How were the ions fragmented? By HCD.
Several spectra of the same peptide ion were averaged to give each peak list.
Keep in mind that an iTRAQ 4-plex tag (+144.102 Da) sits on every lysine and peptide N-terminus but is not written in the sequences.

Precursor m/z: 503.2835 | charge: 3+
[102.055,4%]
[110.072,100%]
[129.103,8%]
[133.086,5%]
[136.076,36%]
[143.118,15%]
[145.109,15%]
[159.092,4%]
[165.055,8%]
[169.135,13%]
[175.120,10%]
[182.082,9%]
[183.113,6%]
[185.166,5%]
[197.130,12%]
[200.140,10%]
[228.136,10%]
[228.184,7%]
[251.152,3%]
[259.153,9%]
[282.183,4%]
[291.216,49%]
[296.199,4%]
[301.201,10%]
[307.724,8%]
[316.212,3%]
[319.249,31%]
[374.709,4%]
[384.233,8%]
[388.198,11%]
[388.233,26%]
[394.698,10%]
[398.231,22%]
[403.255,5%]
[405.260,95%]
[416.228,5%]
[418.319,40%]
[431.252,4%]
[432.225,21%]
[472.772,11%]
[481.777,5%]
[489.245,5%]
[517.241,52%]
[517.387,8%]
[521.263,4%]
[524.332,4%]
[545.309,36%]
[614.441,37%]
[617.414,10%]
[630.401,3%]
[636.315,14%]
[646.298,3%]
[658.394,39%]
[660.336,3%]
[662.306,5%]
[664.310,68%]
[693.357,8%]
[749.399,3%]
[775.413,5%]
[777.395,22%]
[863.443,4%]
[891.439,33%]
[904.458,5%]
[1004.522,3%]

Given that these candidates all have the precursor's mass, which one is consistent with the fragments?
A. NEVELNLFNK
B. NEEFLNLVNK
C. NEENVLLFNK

It is B, NEEFLNLVNK. How many b and y ions does each candidate match? 4 for A, 10 for B and 5 for C.

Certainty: 99%
Ion assignments: 405.260 is y2 | 664.310 is b4 | 517.241 is b3 | 291.216 is y1 | 891.439 is b6 | 388.233 is y2-NH3 | 777.395 is b5 | 145.109 is tag ion | 636.315 is a4 | 388.198 is b2 | 617.414 is y4 | 259.153 is b1 | 489.245 is a3 | 863.443 is a6 | 102.055 is E immonium | 749.399 is a5 | 646.298 is b4-H2O | 1004.522 is b7